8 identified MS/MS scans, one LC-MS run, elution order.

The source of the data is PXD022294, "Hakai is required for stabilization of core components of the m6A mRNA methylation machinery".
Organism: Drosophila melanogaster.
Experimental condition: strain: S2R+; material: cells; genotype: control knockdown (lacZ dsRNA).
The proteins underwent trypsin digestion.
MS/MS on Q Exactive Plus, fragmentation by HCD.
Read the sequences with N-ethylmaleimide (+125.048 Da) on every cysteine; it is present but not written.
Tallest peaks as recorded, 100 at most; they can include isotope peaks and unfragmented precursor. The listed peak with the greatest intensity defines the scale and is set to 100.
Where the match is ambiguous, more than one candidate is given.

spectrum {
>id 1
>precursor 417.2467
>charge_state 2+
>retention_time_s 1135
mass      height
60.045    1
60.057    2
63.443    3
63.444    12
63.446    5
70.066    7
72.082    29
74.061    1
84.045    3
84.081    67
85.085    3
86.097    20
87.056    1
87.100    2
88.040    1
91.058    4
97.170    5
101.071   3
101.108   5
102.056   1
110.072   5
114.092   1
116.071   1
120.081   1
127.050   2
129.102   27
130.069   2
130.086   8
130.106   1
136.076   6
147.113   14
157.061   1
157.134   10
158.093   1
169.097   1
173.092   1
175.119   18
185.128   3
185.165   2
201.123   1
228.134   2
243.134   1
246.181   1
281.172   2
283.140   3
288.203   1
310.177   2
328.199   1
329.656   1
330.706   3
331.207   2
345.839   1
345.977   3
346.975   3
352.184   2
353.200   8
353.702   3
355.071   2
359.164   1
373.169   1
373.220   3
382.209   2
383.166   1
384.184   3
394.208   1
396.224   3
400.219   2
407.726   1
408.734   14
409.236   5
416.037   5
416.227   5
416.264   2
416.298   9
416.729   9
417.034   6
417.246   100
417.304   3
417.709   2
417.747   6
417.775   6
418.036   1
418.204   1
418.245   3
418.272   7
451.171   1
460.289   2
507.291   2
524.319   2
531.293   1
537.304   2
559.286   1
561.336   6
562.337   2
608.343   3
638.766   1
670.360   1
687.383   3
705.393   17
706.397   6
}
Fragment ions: 147.11 (y1 +K) | 310.18 (y2 +Y) | 537.30 (y4 +NL) | 608.34 (y5 +A) | 705.39 (y6 +P) | 353.20 (y6 2+) | 524.32 (b5) | 687.38 (b6 +Y) | 129.10 (y1-H2O) | 130.09 (y1-NH3) | 394.21 (b4-NH3) | 507.29 (b5-NH3) | 670.36 (b6-NH3) | 101.11 (a1) | 408.73 (parent-NH3 2+) | 417.25 (parent 2+) | 283.14 (PAN internal) | 396.22 (PANL internal) | 559.29 (PANLY internal) | 70.07 (immonium P) | 84.08 (immonium K-NH3) | 86.10 (immonium L/I) | 87.06 (immonium N) | 136.08 (immonium Y) | 85.09 (immonium K-NH3 M+1) | 87.10 (immonium L/I M+1) | 130.11 (y1-H2O M+1) | 353.70 (y6 2+ M+1) | 409.24 (parent-NH3 2+ M+1) | 417.75 (parent 2+ M+1) | 706.40 (y6 M+1)
Sequence: KPANLYK (confidence 0.98)
Neutral mass: 832.479 Da
Order taken from the database: N4-L5

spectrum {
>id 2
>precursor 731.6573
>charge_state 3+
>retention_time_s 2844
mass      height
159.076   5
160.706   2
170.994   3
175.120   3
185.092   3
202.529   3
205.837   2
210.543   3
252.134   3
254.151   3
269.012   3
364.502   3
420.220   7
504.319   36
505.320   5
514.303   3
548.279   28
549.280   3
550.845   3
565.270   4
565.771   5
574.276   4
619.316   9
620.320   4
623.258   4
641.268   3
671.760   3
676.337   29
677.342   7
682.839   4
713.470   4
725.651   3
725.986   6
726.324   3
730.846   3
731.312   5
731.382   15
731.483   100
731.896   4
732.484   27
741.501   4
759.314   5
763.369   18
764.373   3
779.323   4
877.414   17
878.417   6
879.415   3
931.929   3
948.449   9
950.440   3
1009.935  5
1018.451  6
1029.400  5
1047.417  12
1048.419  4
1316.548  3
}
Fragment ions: 175.12 (y1 +R) | 420.22 (y4 +TGS) | 548.28 (y6 +GA) | 619.32 (y7 +A) | 676.34 (y8 +G) | 763.37 (y9 +S) | 877.41 (y10 +N) | 948.45 (y11 +A) | 931.93 (y20 2+) | 159.08 (b2 +SA) | 1047.42 (b11) | 623.26 (b13 2+ +PT) | 1316.55 (b14 +A) | 1009.94 (b23 2+) | 565.27 (y13-NH3 2+) | 1029.40 (b11-H2O) | 725.65 (parent-H2O 3+) | 725.99 (parent-NH3 3+) | 185.09 (SP internal) | 549.28 (y6 M+1) | 565.77 (y13-NH3 2+ M+1) | 620.32 (y7 M+1) | 677.34 (y8 M+1) | 726.32 (parent-NH3 3+ M+1) | 764.37 (y9 M+1) | 878.42 (y10 M+1) | 879.42 (y10 M+2) | 1048.42 (b11 M+1)
Sequence: SAGDGFSHSNSPTANSGAGATGSR (confidence 0.99)
Neutral mass: 2191.950 Da
Order taken from the database: S1-A2, G3-D4, G5-S11, P12-T13, G19-A20, T21-S23

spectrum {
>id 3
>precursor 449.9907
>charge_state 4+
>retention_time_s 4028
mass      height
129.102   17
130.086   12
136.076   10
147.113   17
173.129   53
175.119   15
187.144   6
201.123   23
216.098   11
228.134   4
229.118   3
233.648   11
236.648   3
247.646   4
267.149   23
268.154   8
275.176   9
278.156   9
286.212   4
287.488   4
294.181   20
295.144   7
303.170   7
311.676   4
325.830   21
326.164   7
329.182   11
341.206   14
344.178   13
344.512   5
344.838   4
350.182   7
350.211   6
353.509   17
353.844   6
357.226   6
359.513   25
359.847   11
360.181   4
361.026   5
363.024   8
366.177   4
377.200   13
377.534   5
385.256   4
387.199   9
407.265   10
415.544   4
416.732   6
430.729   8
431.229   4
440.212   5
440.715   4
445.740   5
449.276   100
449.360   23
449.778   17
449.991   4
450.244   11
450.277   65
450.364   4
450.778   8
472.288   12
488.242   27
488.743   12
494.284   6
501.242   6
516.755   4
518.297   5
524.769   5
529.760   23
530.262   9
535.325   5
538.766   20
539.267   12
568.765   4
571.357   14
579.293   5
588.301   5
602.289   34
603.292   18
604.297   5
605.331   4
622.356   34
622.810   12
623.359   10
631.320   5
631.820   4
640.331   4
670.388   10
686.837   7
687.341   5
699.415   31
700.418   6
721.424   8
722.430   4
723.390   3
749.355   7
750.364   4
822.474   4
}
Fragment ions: 147.11 (y1 +K) | 294.18 (y2 +F) | 407.27 (y3 +I) | 535.33 (y4 +Q) | 622.36 (y5 +S) | 721.42 (y6 +V) | 822.47 (y7 +T) | 357.23 (b3 +RIS) | 494.28 (b4 +H) | 247.65 (b4 2+) | 311.68 (b5 2+ +Q) | 723.39 (b6 +T) | 430.73 (b7 2+ +H) | 287.49 (b7 3+) | 488.24 (b8 2+ +D) | 325.83 (b8 3+) | 538.77 (b9 2+ +T) | 359.51 (b9 3+) | 588.30 (b10 2+ +V) | 129.10 (y1-H2O) | 130.09 (y1-NH3) | 518.30 (y4-NH3) | 605.33 (y5-NH3) | 303.17 (y5-NH3 2+) | 529.76 (b9-H2O 2+) | 579.29 (b10-H2O 2+) | 622.81 (b11-H2O 2+) | 686.84 (b12-H2O 2+) | 449.99 (parent 4+) | 326.16 (b8 3+ M+1) | 359.85 (b9 3+ M+1) | 360.18 (b9 3+ M+2) | 431.23 (b7 2+ M+1) | 488.74 (b8 2+ M+1) | 530.26 (b9-H2O 2+ M+1) | 539.27 (b9 2+ M+1) | 623.36 (y5 M+1) | 687.34 (b12-H2O 2+ M+1) | 722.43 (y6 M+1)
Sequence: RISHQTHDTVSQIFK (confidence 0.99)
Neutral mass: 1795.934 Da
Order taken from the database: R1-S3
Probable co-eluting peptide: TVQVSPIR, 2+, precursor 450.27. Ions: 175.12 (y1) | 201.12 (b2) | 329.18 (b3) | 385.26 (y3) | 472.29 (y4) | 571.36 (y5) | 699.42 (y6)

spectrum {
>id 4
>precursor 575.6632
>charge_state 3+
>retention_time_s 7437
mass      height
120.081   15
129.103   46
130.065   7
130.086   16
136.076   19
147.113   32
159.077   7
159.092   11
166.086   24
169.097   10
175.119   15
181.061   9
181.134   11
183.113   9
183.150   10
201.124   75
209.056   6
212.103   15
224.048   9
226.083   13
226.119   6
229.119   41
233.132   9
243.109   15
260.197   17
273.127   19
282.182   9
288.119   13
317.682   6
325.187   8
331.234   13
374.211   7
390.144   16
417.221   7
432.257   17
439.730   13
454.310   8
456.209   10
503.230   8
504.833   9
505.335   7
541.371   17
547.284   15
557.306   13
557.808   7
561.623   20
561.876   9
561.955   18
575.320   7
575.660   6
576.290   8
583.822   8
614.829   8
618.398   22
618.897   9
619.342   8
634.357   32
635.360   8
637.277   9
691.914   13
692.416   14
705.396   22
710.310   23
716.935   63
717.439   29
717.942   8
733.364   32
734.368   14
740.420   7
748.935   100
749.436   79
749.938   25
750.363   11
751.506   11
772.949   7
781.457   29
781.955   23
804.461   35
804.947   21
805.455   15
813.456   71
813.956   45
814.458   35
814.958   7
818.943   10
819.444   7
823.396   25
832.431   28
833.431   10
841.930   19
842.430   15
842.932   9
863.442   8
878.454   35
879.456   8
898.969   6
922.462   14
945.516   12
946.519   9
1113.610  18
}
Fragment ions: 147.11 (y1 +K) | 260.20 (y2 +L) | 331.23 (y3 +A) | 541.37 (y5 +PI) | 751.51 (y7 +PL) | 454.31 (y8 2+ +R) | 504.83 (y9 2+ +T) | 618.40 (y11 2+ +NI) | 691.91 (y12 2+ +M(ox)) | 748.94 (y13 2+ +N) | 813.46 (y14 2+ +E) | 229.12 (b2 +VE) | 129.10 (y1-H2O) | 130.09 (y1-NH3) | 716.94 (y13-CH4SO 2+) | 740.42 (y13-NH3 2+) | 781.46 (y14-CH4SO 2+) | 804.95 (y14-NH3 2+) | 201.12 (a2) | 575.66 (parent 3+) | 282.18 (PIA internal) | 505.34 (y9 2+ M+1) | 618.90 (y11 2+ M+1) | 692.42 (y12 2+ M+1) | 717.44 (y13-CH4SO 2+ M+1) | 717.94 (y13-CH4SO 2+ M+2) | 749.44 (y13 2+ M+1) | 749.94 (y13 2+ M+2) | 781.96 (y14-CH4SO 2+ M+1) | 805.46 (y14-NH3 2+ M+1) | 813.96 (y14 2+ M+1) | 814.46 (y14 2+ M+2) | 814.96 (y14 2+ M+3)
Sequence: VENM(ox)NITRPLPIALK (confidence 0.99)
Neutral mass: 1723.968 Da
Order taken from the database: N5-I6, P9-L10, P11-I12
Probable co-eluting peptide: NQM(ox)ILPDDKNPAIVWDKER, 4+, precursor 575.29. Ions: 175.12 (y1) | 243.11 (b2) | 390.14 (b3) | 432.26 (y3) | 503.23 (b4) | 547.28 (y4) | 733.36 (y5) | 832.43 (y6) | 945.52 (y7) | 1113.61 (y9)

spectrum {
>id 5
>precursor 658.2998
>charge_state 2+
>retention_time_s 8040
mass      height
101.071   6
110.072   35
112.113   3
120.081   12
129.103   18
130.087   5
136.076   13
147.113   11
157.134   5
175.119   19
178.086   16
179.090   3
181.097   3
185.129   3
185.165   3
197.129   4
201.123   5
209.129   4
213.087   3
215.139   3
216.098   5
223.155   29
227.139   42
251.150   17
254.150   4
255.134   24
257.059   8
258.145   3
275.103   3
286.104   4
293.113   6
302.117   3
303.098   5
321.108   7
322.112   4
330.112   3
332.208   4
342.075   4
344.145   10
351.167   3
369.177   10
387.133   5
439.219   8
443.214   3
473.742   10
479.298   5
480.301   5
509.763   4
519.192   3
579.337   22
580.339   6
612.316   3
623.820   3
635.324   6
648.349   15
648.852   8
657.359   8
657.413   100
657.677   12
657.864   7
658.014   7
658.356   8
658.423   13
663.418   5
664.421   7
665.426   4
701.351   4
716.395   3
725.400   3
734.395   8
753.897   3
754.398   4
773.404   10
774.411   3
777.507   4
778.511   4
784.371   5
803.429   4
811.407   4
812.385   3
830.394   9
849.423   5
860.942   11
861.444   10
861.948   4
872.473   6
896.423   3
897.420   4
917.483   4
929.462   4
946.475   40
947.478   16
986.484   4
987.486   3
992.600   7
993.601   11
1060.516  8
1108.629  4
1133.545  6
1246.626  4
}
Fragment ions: 147.11 (y1 +K) | 439.22 (y3 +YE) | 701.35 (y5 +YV) | 830.39 (y6 +E) | 929.46 (y7 +V) | 986.48 (y8 +G) | 330.11 (b2 +CT) | 387.13 (b3 +G) | 129.10 (y1-H2O) | 130.09 (y1-NH3) | 258.15 (y2-H2O) | 812.39 (y6-H2O) | 302.12 (a2) | 136.08 (immonium Y) | 987.49 (y8 M+1)
Sequence: CTGVEYVYEK (confidence 0.90)
Neutral mass: 1314.585 Da
Order taken from the database: C1-T2, Y6-V7, Y8-E9

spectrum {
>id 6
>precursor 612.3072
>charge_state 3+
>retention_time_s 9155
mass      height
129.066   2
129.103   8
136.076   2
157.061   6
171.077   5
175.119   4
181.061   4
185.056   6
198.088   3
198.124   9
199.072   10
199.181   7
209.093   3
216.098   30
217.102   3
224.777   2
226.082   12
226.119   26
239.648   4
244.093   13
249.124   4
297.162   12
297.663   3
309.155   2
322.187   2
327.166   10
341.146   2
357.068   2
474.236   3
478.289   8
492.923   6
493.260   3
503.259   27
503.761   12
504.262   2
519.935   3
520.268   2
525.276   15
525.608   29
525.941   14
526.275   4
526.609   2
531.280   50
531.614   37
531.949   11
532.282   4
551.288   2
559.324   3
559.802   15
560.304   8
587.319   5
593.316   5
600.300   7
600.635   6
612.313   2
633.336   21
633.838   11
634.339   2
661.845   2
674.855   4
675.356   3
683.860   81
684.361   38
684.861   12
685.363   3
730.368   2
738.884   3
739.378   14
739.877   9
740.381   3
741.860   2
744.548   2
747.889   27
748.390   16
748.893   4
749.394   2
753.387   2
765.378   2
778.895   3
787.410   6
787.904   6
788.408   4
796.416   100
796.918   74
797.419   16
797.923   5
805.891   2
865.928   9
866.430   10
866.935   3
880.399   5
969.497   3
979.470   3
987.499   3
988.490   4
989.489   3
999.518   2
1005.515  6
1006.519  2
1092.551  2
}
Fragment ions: 175.12 (y1 +R) | 322.19 (y2 +F) | 478.29 (y3 +R) | 239.65 (y3 2+) | 593.32 (y4 +D) | 297.16 (y4 2+) | 1005.52 (y8) | 503.26 (y8 2+) | 559.80 (y9 2+ +L) | 633.34 (y10 2+ +F) | 683.86 (y11 2+ +T) | 747.89 (y12 2+ +Q) | 796.42 (y13 2+ +P) | 531.28 (y13 3+) | 244.09 (b2 +NE) | 341.15 (b3 +P) | 987.50 (y8-H2O) | 988.49 (y8-NH3) | 551.29 (y9-NH3 2+) | 674.86 (y11-H2O 2+) | 738.88 (y12-H2O 2+) | 739.38 (y12-NH3 2+) | 787.41 (y13-H2O 2+) | 226.08 (b2-H2O) | 216.10 (a2) | 198.12 (PQ-CO internal) | 226.12 (PQ internal) | 249.12 (TF internal) | 309.16 (PQT-H2O internal) | 327.17 (PQT internal) | 474.24 (PQTF internal) | 587.32 (PQTFL internal) | 217.10 (a2 M+1) | 297.66 (y4 2+ M+1) | 503.76 (y8 2+ M+1) | 504.26 (y8 2+ M+2) | 531.61 (y13 3+ M+1) | 531.95 (y13 3+ M+2) | 532.28 (y13 3+ M+3) | 560.30 (y9 2+ M+1) | 633.84 (y10 2+ M+1) | 634.34 (y10 2+ M+2) | 675.36 (y11-H2O 2+ M+1) | 684.36 (y11 2+ M+1) | 684.86 (y11 2+ M+2) | 685.36 (y11 2+ M+3) | 739.88 (y12-NH3 2+ M+1) | 740.38 (y12-NH3 2+ M+2) | 748.39 (y12 2+ M+1) | 748.89 (y12 2+ M+2) | 749.39 (y12 2+ M+3) | 796.92 (y13 2+ M+1) | 797.42 (y13 2+ M+2) | 797.92 (y13 2+ M+3) | 989.49 (y8-NH3 M+1) | 1006.52 (y8 M+1)
Sequence: NEPQTFLPSIDDRFR (confidence 0.99)
Neutral mass: 1833.900 Da
Order taken from the database: N1-E2, P8-D11

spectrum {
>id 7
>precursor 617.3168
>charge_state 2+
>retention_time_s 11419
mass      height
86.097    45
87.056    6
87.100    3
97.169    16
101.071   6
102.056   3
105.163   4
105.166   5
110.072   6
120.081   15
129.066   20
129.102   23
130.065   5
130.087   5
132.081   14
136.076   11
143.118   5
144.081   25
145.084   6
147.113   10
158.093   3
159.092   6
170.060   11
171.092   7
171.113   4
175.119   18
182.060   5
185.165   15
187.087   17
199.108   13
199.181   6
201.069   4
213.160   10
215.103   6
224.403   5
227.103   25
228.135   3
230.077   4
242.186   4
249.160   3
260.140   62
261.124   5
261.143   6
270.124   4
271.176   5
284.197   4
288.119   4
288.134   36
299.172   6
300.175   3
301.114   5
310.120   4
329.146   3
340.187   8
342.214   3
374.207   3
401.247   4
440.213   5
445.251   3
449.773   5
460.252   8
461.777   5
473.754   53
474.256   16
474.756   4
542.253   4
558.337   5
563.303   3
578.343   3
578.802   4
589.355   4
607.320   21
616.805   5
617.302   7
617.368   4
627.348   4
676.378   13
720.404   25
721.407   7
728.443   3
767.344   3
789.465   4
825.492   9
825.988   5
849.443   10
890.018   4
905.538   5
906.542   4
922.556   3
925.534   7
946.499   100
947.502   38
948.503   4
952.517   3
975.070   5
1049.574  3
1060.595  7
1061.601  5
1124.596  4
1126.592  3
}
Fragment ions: 175.12 (y1 +R) | 460.25 (y4 +GLD) | 607.32 (y5 +F) | 720.40 (y6 +I) | 849.44 (y7 +E) | 946.50 (y8 +P) | 473.75 (y8 2+) | 288.13 (b2 +TW) | 158.09 (y1-NH3) | 270.12 (b2-H2O) | 260.14 (a2) | 143.12 (GL-CO internal) | 171.11 (GL internal) | 199.11 (PE-CO internal) | 227.10 (PE internal) | 340.19 (PEI internal) | 86.10 (immonium L/I) | 102.06 (immonium E) | 120.08 (immonium F) | 159.09 (immonium W) | 87.10 (immonium L/I M+1) | 261.14 (a2 M+1) | 474.26 (y8 2+ M+1) | 474.76 (y8 2+ M+2) | 721.41 (y6 M+1) | 947.50 (y8 M+1) | 948.50 (y8 M+2)
Sequence: TWPEIFGLDR (confidence 0.99)
Neutral mass: 1232.619 Da
Order taken from the database: T1-W2, G7-D9

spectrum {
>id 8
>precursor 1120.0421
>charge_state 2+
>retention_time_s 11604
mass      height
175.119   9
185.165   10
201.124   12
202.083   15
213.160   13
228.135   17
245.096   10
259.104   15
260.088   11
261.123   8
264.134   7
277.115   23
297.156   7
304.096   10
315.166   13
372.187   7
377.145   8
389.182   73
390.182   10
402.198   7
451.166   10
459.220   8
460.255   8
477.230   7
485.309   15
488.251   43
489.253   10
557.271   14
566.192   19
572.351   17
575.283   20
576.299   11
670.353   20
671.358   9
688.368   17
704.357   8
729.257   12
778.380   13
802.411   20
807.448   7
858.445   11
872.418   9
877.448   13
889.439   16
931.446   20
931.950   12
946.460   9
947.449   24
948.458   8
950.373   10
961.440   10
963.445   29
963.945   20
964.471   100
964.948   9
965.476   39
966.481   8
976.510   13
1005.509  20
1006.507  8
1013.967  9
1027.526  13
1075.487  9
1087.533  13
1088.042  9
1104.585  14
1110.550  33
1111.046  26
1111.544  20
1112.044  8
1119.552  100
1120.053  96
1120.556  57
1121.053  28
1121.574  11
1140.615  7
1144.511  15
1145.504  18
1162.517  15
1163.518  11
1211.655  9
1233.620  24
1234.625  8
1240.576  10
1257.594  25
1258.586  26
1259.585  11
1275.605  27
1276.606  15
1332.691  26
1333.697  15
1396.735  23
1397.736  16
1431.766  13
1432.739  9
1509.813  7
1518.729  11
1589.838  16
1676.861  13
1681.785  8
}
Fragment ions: 778.38 (y7) | 877.45 (y8 +V) | 976.51 (y9 +V) | 1518.73 (y13) | 1681.79 (y14 +Y) | 963.45 (y16 2+ +PM(ox)) | 1013.97 (y17 2+ +T) | 213.16 (b2 +LV) | 575.28 (y5-H2O) | 931.45 (y16-CH4SO 2+) | 185.17 (a2) | 1088.04 (parent-CH4SO 2+) | 1120.05 (parent 2+) | 931.95 (y16-CH4SO 2+ M+1) | 963.95 (y16 2+ M+1) | 1120.56 (parent 2+ M+1) | 1121.05 (parent 2+ M+2)
Sequence: LVTPM(ox)YSCNIVVNAEM(ox)LGK (confidence 0.90)
Neutral mass: 2238.070 Da
Order taken from the database: L1-V2, P4-M5, S7-I10, N13-K19